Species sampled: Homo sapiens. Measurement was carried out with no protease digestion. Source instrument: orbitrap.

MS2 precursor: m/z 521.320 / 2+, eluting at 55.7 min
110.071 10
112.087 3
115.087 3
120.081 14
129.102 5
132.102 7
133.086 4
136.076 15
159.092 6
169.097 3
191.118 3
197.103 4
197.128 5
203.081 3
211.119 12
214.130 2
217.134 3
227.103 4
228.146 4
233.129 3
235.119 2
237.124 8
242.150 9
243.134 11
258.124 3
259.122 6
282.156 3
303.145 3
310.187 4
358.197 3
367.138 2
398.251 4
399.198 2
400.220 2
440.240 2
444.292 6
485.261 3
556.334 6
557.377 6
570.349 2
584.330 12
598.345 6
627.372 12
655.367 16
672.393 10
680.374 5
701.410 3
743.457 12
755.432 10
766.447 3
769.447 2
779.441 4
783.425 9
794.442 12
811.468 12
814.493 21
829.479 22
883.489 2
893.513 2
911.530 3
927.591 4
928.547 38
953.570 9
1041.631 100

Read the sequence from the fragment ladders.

The precursor, m/z 521.320 with charge state 2+, has neutral mass 1040.625 Da.

y series, C-terminal end first, starting from the mass of water plus a proton (19.018):
y1 132.102: +113.084 = L/I
y ion 444.292: +312.190 = maybe R + R
y ion 557.377: +113.085 = L/I
y ion 743.457: +186.080 = W
y ion 814.493: +71.036 = A
From the end of the y ladder to the whole peptide (MH+): 227.14 = a gap that may be A + R, or L/I + N, or Q + V (this step gives no order)

b-ion series, N-terminus onward, starting at 1.007 (a proton):
b2 228.146: +227.139 = a gap that may be A + R, or L/I + N, or Q + V (this step gives no order)
b4 485.261: +257.115 = a gap that may be A + W, or E + Q (this step gives no order)
b5 598.345: +113.084 = L/I
b6 655.367: +57.022 = G
b7 811.468: +156.101 = R
From the final b ion to the full peptide (MH+, water subtracted): 212.15 = a gap that may be L/I + V (this step gives no order)

Given the precursor mass, the b ion at 811.468 and the y ion at 132.102 break bonds that are 99.07 apart: V

From these steps alone: [227.139 Da]AWLGRVL. L is written for L/I.

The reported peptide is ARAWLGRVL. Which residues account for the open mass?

Gap 227.139 -> AR (227.138)
Total: 1040.624 Da calculated, 1040.625 Da from the precursor.

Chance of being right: 99%
Labelled peaks: {"112.087": "immonium R-NH3", "132.102": "y1", "159.092": "immonium W", "211.119": "b2-NH3", "228.146": "b2", "243.134": "b4++", "282.156": "b3-NH3", "444.292": "y4", "485.261": "b4", "557.377": "y5", "570.349": "a5", "598.345": "b5", "627.372": "a6", "655.367": "b6", "743.457": "y6", "794.442": "b7-NH3", "811.468": "b7", "814.493": "y7", "893.513": "b8-NH3", "953.570": "y8-NH3", "1041.631": "precursor"}